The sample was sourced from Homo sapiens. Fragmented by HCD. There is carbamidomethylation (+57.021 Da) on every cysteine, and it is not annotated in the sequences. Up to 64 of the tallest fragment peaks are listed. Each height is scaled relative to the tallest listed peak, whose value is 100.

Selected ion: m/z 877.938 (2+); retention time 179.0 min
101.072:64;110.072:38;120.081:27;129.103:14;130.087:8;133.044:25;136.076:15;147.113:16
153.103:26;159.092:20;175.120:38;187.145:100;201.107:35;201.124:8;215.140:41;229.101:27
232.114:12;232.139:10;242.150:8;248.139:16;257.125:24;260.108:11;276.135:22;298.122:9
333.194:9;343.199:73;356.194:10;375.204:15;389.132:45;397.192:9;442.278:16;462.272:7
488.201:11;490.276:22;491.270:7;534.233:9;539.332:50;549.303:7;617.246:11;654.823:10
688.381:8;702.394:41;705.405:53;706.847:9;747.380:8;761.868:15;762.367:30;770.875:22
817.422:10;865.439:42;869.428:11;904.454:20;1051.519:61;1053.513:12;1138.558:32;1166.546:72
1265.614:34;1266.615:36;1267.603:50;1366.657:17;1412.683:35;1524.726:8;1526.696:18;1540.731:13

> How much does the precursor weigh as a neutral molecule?
The calculation (m/z − 1.00728) × 2 returns 1753.861 Da.

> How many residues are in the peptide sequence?
It has 15 residues.

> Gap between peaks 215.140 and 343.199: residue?
The observed gap, 128.059, agrees with the residue mass of glutamine (Q), 128.059.

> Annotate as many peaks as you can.
- 101.07: imm. Q
- 120.08: imm. F
- 133.04: imm. C(cam)
- 159.09: imm. W
- 187.15: a2
- 215.14: b2
- 276.14: internal-QF
- 333.19: internal-GFK
- 343.20: b3
- 375.20: internal-QFV
- 490.28: b4
- 688.38: y7-NH3
- 705.41: y7
- 706.85: y12^2
- 761.87: y13-H2O^2
- 762.37: y13-NH3^2
- 770.88: y13^2
- 865.44: y8
- 869.43: parent-NH3^2
- 1051.52: y9
- 1166.55: y10
- 1265.61: y11
- 1266.62: y11 iso1
- 1412.68: y12
- 1540.73: y13

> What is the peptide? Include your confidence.
TIQFVDWCPTGFKVG
Certainty: confident